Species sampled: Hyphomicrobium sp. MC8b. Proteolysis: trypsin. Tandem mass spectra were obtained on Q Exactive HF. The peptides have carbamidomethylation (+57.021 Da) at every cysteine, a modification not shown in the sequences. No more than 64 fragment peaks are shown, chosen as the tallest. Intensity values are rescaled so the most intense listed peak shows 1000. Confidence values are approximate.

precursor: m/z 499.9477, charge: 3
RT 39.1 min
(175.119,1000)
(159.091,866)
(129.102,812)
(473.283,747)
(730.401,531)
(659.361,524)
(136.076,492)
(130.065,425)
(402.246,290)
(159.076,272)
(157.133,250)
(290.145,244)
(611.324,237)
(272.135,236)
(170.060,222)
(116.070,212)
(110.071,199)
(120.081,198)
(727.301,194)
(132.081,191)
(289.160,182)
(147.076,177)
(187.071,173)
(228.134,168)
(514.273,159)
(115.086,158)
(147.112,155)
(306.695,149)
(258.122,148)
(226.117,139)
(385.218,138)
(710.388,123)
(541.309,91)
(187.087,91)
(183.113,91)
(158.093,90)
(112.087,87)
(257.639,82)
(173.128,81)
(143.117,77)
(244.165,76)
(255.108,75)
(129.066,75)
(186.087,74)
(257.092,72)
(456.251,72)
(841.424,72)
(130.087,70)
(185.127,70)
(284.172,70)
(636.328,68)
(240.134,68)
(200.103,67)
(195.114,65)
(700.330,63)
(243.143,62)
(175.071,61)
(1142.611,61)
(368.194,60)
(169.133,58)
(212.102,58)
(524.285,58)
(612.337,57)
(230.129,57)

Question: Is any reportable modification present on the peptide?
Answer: No, nothing to report.

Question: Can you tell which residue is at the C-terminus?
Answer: That is arginine (R).

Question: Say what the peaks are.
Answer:
y1+: 175.119
y2+: 289.160
y3+: 402.246
y4+: 473.283
y5+: 659.361
y6+: 730.401
y10+: 1142.611
b2+: 228.134
b5+: 541.309
y1-NH3+: 158.093
y2-NH3+: 272.135
y3-NH3+: 385.218
y4-NH3+: 456.251
y7-NH3+: 841.424
b5-NH3+: 524.285
internal AL-CO: 157.133
internal AL: 185.127
internal GQ: 186.087
internal QA: 200.103
internal AW-CO: 230.129
internal NK: 243.143
internal AW: 258.122
R-NH3 immonium: 112.087
W immonium: 159.091

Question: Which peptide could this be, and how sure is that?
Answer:
1. LNKGQVQAWALNR [firm]

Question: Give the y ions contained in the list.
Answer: y1, y2, y3, y4, y5, y6 and y10.

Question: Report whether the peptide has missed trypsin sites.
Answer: Yes, 1: after K3.

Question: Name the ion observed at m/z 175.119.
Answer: The peak at m/z 175.119 is the ion y1+, which here means the last residue (R), charge 1+.

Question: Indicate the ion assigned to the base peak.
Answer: Identity of m/z 175.119: y1+ - the last residue (R), charge 1+.